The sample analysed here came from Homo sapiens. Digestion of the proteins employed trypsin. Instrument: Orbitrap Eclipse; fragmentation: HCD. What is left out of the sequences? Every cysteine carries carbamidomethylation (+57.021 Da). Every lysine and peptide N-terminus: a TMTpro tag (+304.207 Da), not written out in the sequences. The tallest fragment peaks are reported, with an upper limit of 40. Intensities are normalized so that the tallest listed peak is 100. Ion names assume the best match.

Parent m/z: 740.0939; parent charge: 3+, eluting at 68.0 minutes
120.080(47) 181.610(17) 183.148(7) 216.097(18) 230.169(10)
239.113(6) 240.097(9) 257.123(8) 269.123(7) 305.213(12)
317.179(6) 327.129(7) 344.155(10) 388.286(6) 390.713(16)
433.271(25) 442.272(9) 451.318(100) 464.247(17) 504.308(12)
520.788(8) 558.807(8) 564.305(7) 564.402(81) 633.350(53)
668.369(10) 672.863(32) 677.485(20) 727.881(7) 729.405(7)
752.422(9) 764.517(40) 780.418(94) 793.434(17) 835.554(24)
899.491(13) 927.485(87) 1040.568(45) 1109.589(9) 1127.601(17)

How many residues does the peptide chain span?
Residue count: 14.

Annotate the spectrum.
  451.318 y1
  564.402 y2
  677.485 y3
  764.517 y4
  835.554 y5
  433.271 b1
  504.308 b2
  633.350 b3
  780.418 b4
  927.485 b5
  1040.568 b6
  1127.601 b7
  1109.589 b7-H2O
  752.422 a4
  899.491 a5
  216.097 internal SQ
  257.123 internal QQ
  344.155 internal SQQ
  120.080 imm. F
  305.213 whole tag

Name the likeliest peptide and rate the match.
QAEFFLSQQASLLK - 99%

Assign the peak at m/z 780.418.
The signal at m/z 780.418 corresponds to b4, namely the first 4 residues (QAEF), charge 1+.

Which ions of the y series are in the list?
y1, y2, y3, y4 and y5.